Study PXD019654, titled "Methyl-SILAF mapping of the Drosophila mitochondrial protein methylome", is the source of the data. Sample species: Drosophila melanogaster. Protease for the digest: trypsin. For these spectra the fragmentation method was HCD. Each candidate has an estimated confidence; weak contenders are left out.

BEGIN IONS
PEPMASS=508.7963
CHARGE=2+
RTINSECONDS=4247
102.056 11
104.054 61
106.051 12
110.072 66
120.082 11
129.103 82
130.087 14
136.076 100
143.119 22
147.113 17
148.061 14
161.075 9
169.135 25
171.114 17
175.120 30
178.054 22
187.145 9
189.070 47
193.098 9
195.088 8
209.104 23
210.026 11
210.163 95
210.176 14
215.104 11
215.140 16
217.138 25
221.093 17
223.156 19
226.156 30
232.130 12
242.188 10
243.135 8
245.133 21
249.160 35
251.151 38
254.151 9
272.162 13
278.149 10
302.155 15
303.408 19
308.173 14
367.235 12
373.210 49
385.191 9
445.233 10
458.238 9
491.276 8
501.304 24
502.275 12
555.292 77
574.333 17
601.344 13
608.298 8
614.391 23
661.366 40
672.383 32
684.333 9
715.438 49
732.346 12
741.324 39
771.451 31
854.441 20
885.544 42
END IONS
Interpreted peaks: imm. E (102.056) | imm. M (104.054) | y(1) (148.061) | a(2) (161.075) | b(2) (189.070) | int GLT-H2O (254.151) | int GLT (272.162) | b(3) (302.155) | y(3) (373.210) | b(4)-H2O (385.191) | y(4) (501.304) | y(5) (614.391) | y(6) (715.438) | y(8) (885.544)
Sequences that fit:
* MGLTLKPKE: 0.99
PTMs: none
Elemental formula: C45H81N11O13S
Cleavages seen: 7 of 8
Measured neutral mass: 1015.578 Da
Order not fixed by the main ion series: P7-K8
Looks chimeric with: YGLEPPGER [z=2] - y(1) (175.120) | b(2) (221.093) | y(4) (458.238) | y(5) (555.292) | y(6) (684.333) | y(8) (854.441)